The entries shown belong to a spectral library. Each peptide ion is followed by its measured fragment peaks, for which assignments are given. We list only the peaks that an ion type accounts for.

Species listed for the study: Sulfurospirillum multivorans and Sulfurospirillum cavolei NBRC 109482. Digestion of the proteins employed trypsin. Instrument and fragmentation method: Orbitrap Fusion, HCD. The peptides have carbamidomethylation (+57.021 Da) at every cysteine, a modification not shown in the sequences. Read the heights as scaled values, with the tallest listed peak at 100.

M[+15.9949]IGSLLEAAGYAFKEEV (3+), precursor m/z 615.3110
102.055 11 immonium E
118.086 18 y1
120.081 28 immonium F
136.076 100 immonium Y
229.118 26 y2-H2O
233.132 25 a2
261.127 14 b2
292.129 21 int. AGY
405.213 10 int. FKE
476.250 10 int. AFKE
500.254 15 b5-H2O
504.267 27 y4
518.265 22 b5
567.351 10 b6-CH4SO
631.349 23 b6
651.336 37 y5
722.373 37 y6
760.392 43 b7
831.424 15 b8
885.435 13 y7
942.457 29 y8
959.488 15 b10
Probability: 99%

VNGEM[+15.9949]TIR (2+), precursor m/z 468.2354
175.119 42 y1
186.124 17 a2
197.092 27 b2-NH3
214.118 33 b2
288.202 19 y2
371.240 7 y3-H2O
389.250 26 y3
409.694 8 y7-H2O(2+)
418.700 10 y7(2+)
472.288 32 y4-CH4SO
536.286 45 y4
601.331 14 y5-CH4SO
658.352 100 y6-CH4SO
665.329 10 y5
722.350 88 y6
772.394 56 y7-CH4SO
819.366 38 y7-NH3
836.393 66 y7
Probability: 99%

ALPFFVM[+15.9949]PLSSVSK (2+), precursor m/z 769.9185
120.081 28 immonium F
129.102 34 y1-H2O
130.086 9 y1-NH3
147.113 21 y1
157.134 31 a2
173.128 12 int. LS-CO
185.129 17 b2
201.123 10 int. LS
217.133 64 int. PF-CO
234.145 20 y2
245.128 74 int. PF
282.181 8 b3
392.197 52 int. PFF
394.179 8 int. FVM[+15.9949]
420.246 8 y4
491.266 20 int. PFFV
507.278 14 y5
555.798 7 y10(2+)
629.332 6 y11(2+)
638.301 21 int. PFFVM[+15.9949]
645.859 17 y12-CH4SO(2+)
677.858 100 y12(2+)
717.415 96 y7
800.453 20 y8-CH4SO
864.451 48 y8
899.521 20 y9-CH4SO
963.519 41 y9
1046.590 25 y10-CH4SO
1110.588 49 y10
1193.658 7 y11-CH4SO
1257.656 17 y11
1290.713 10 y12-CH4SO
1354.709 13 y12
Probability: 90%
Close rivals: ALPFFVM[+15.9949]PISSVSK (5%)

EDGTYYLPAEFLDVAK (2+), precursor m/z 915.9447
120.081 15 immonium F
129.102 17 y1-H2O
130.086 5 y1-NH3
136.076 27 immonium Y
147.113 13 y1
201.123 8 y2-NH3
218.150 5 y2
227.066 6 b2-H2O
298.140 8 int. PAE
327.134 7 int. YY
385.135 20 b4-H2O
403.146 7 b4
432.245 9 y4
445.209 6 int. PAEF
543.296 5 y10-NH3(2+)
548.199 17 b5-H2O
558.292 6 int. PAEFL
673.320 20 int. PAEFLD
692.398 8 y6
711.263 9 b6-H2O
989.531 100 y9
1102.615 28 y10
1265.679 23 y11
1428.744 7 y12
1429.746 7 y12 13C
Probability: 99%

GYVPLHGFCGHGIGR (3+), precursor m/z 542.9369
110.071 32 immonium H
120.081 22 immonium F
136.076 37 immonium Y
143.118 11 int. GI-CO
171.113 5 int. GI
175.119 11 y1
183.149 16 int. PL-CO
193.097 72 a2
195.088 7 int. HG
197.128 4 int. VP
211.144 6 int. PL
221.092 60 b2
232.140 4 y2
251.150 8 int. LH
270.156 4 y5(2+)
320.161 5 b3
348.203 11 int. PLH
378.682 4 y7(2+)
402.246 19 y4
436.553 37 y12(3+)
469.576 6 y13(3+)
480.728 21 y9(2+)
549.257 100 y10(2+)
596.328 10 y6
605.799 15 y11(2+)
654.326 66 y12(2+)
703.860 10 y13(2+)
704.362 10 y13(2+) 13C
756.358 12 y7
903.427 12 y8
960.448 44 y9
1097.507 8 y10
Probability: 99%